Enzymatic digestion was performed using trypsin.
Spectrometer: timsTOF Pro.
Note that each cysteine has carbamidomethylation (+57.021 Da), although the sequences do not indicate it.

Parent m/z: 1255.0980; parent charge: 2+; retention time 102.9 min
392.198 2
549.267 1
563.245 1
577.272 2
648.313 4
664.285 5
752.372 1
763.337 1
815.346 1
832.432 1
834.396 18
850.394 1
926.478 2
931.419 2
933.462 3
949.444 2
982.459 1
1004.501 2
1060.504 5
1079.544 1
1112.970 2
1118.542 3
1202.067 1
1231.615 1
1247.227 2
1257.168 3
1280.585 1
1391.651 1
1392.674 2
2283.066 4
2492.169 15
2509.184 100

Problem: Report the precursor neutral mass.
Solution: 2508.181 Da. Working: subtract the proton mass 1.00728 from the m/z, then multiply by 2.

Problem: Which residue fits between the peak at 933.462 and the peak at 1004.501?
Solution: The spacing of 71.039 matches alanine (A), whose residue mass is 71.037.

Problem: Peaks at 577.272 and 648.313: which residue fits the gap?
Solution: The distance between the peaks is 71.041, which fits the residue mass of alanine (A), 71.037.

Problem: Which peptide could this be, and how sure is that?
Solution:
  NLYWADSVNSQINAVGLDSDATR - 0.99

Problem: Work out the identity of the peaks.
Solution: 2509.184 [precursor]; 834.396 [y8]; 664.285 [y6]; 648.313 [b5]; 1118.542 [y11]; 933.462 [y9]; 1004.501 [y10]; 577.272 [b4]; 931.419 [b8-18]; 949.444 [b8]; 1391.651 [b12]; 763.337 [b6]; 1231.615 [y12]; 549.267 [y5]

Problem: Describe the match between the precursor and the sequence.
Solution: We calculate m/z 1255.1013, so the error is -2.6 ppm.

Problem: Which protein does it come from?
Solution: Low-density lipoprotein receptor related-protein 13 (LOC109099838, A0A8C2DH72, Cyprinus carpio), residues 650 to 672 (not unique: other genes encoding it, 4).

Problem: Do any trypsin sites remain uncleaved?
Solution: Zero missed sites.

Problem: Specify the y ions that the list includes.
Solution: y5, y6, y8, y9, y10, y11 and y12.